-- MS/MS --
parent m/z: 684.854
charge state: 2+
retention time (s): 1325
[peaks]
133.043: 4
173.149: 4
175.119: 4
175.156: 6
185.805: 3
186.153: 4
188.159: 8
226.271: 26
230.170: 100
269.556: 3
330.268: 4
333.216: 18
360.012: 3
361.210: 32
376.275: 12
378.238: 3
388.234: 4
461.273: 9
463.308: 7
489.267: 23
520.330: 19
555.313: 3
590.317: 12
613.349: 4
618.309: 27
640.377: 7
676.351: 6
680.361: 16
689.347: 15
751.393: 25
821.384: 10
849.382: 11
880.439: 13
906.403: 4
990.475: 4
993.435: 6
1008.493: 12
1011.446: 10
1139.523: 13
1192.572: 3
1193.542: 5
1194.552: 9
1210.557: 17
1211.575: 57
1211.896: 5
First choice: [TMT6plex]-MQEAC[Carbamidomethyl]GSK[TMT6plex]
Confidence: 99%
Calculated mass: 1367.6943 Da
Matched intensity: 65%
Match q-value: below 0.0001
Protein match: Ras GTPase-activating protein 3 (RASA3, Q14644)
Location: 747-754
Taxon: Homo sapiens
Observed mass: 1367.693 Da
Residues the ladder does not order: none
Fragment ions:
376.275 y1
463.308 y2
520.330 y3
680.361 y4
751.393 y5
880.439 y6
1008.493 y7
361.210 b1
489.267 b2
618.309 b3
689.347 b4
849.382 b5
906.403 b6
993.435 b7
990.475 y7-H2O
333.216 a1
461.273 a2
590.317 a3
821.384 a5
676.351 p-NH3²⁺
133.043 Imm-C(cam)
230.170 whole tag

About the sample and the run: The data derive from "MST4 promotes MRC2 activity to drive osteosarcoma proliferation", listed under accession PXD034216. organism=Homo sapiens. Conditions of this sample: strain: SaOS-2; material: osteosarcoma cells; tmt mix: MST4 overexpression and empty vector control, three replicates each. Proteins were digested with trypsin. Acquisition details: instrument Orbitrap Fusion, fragmentation HCD.